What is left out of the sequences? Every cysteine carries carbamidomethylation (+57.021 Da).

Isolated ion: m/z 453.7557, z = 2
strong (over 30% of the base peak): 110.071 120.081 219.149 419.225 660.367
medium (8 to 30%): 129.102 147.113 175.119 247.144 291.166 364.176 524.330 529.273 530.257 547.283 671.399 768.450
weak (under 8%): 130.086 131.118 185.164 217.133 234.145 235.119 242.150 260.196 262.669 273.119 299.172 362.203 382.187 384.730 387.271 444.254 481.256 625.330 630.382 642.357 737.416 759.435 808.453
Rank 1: FVIQGAGSK (confidence 99%)
Mods: none; Formula: C41H67N11O12; Share of listed intensity explained: 73%; Cleavages seen: 8 of 8; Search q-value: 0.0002; From protein: Stalled ribosome sensor GCN1 (Gcn1, E9PVA8); Species: Mus musculus; Stretches of unproven order: none
Peak labels:
120.08,imm. F
219.15,a2
660.37,y7
419.23,y5
129.10,y1-H2O
530.26,y6-NH3
247.14,b2
547.28,y6
291.17,y3
147.11,y1
529.27,y6-H2O
759.44,y8
242.15,IQ internal
362.20,y4
130.09,y1-NH3
234.15,y2
299.17,IQG internal
642.36,y7-H2O
273.12,GAGS internal

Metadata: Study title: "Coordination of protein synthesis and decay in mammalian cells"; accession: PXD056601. Source organism: Mus musculus. Digestion: trypsin. The fragmentation method was HCD, and the measurements were made on Orbitrap Exploris 480.